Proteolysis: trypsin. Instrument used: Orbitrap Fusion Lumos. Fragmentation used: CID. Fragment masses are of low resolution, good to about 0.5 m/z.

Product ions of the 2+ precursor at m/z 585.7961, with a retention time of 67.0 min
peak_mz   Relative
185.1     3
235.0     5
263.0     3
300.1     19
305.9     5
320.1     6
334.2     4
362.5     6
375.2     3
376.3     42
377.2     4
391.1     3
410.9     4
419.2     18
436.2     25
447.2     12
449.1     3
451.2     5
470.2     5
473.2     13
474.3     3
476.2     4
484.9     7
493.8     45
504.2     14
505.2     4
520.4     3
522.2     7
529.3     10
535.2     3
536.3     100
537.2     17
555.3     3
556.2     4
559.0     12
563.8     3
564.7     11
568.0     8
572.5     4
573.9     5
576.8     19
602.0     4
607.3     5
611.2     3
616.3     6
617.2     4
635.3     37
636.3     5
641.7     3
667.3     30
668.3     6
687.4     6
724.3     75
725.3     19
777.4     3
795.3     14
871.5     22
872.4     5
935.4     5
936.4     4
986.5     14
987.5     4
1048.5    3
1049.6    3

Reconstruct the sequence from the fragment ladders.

With m/z 585.7961 and charge 2+, the precursor has a neutral mass of 1169.578 Da.

Starting from water plus a proton (19.018), the y series reads from the C-terminus:
y1 376.3: +357.3 = K(+229.16)
y2 536.3: +160.0 = C(+57.02)
y3 667.3: +131.0 = M
y4 724.3: +57.0 = G
y5 871.5: +147.2 = F
y6 986.5: +115.0 = D
MH+ - last y ion: 184.1 = possibly A + L/I, or P + S (order not shown)

In the b series, reading runs from the N-terminus and begins at a proton (1.007):
b2 185.1: +184.1 = possibly A + L/I, or P + S (order not shown)
b3 300.1: +115.0 = D
b4 447.2: +147.1 = F
b5 504.2: +57.0 = G
b6 635.3: +131.1 = M
b7 795.3: +160.0 = C(+57.02)
End of the b ladder to MH+ - H2O: 357.3 = K(+229.16)

From these steps alone: (184.1 Da)DFGMC[Carbamidomethyl]K[TMT6plex].

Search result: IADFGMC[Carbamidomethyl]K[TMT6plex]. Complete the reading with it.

- IA: calculated 184.121, observed 184.1
Calculated mass 1169.578 Da; observed 1169.578 Da.

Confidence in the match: confident
Peaks accounted for: 536.3 = y2 | 724.3 = y4 | 493.8 = y6^2 | 376.3 = y1 | 635.3 = b6 | 667.3 = y3 | 436.2 = y5^2 | 871.5 = y5 | 576.8 = precursor-H2O^2 | 300.1 = b3 | 725.3 = y4 M+1 | 419.2 = a4 | 537.2 = y2 M+1 | 795.3 = b7 | 504.2 = b5 | 986.5 = y6 | 447.2 = b4 | 529.3 = y7^2 | 668.3 = y3 M+1 | 607.3 = a6 | 636.3 = b6 M+1 | 872.4 = y5 M+1 | 377.2 = y1 M+1 | 505.2 = b5 M+1 | 987.5 = y6 M+1 | 185.1 = b2